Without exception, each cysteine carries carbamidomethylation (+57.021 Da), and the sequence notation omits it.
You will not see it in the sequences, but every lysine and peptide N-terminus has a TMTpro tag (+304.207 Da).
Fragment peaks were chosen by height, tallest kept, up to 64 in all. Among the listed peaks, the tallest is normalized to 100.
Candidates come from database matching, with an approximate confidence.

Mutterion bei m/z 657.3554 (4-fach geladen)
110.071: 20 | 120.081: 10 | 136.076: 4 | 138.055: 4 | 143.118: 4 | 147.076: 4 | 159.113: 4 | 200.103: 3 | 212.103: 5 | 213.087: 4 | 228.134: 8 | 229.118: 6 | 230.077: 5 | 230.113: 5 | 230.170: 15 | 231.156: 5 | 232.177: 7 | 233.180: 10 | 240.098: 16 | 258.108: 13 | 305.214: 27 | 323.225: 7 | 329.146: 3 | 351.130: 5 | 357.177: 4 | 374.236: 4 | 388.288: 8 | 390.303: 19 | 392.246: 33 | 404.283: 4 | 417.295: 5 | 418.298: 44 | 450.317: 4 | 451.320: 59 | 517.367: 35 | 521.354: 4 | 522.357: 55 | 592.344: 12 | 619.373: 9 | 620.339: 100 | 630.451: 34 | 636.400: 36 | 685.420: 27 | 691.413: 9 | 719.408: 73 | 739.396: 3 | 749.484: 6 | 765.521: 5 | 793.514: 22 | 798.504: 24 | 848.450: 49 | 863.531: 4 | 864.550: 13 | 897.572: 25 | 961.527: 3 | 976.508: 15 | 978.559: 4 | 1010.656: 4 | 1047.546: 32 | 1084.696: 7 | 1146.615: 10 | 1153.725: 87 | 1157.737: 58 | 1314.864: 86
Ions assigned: 200.103 [internal QA], 212.103 [internal QT-H2O], 228.134 [internal VQ], 229.118 [internal VE], 230.077 [internal DN], 230.113 [internal QT], 240.098 [internal EQ-H2O], 258.108 [internal EQ], 305.214 [cleaved tag], 329.146 [internal EQA], 357.177 [internal VEQ], 392.246 [b(1)], 451.320 [y(1)], 522.357 [y(2)], 592.344 [a(3)], 619.373 [y(3)-NH3], 620.339 [b(3)], 636.400 [y(3)], 691.413 [a(4)], 719.408 [b(4)], 749.484 [y(4)], 848.450 [b(5)], 863.531 [y(5)], 961.527 [y(6)-NH3], 976.508 [b(6)], 978.559 [y(6)], 1047.546 [b(7)], 1146.615 [b(8)]
Rank 1: SPMVEQAVQTSSVDNLNAK
Assignment confidence: high
Modifications: only the fixed ones; Chemical formula: C99[13C]14H190N26[15N]4O38S; Calculated mass: 2625.3929 Da; Intensity explained: 49%; Cleavages seen: 13 of 18; Measured neutral mass: 2625.392 Da

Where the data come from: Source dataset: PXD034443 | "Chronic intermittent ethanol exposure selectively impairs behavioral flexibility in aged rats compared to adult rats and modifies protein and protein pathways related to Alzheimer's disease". In terms of species, the sample is from Rattus norvegicus. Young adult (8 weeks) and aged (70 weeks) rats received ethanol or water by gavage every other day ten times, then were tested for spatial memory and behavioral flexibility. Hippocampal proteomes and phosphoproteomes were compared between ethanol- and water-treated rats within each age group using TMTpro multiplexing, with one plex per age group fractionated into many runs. Sample conditions: material: hippocampus; time: aged (70 weeks old at start); tmt mix: ethanol gavage and water gavage rats; fraction: 24. Protease used: trypsin. Mass spectrometer: Q Exactive HF.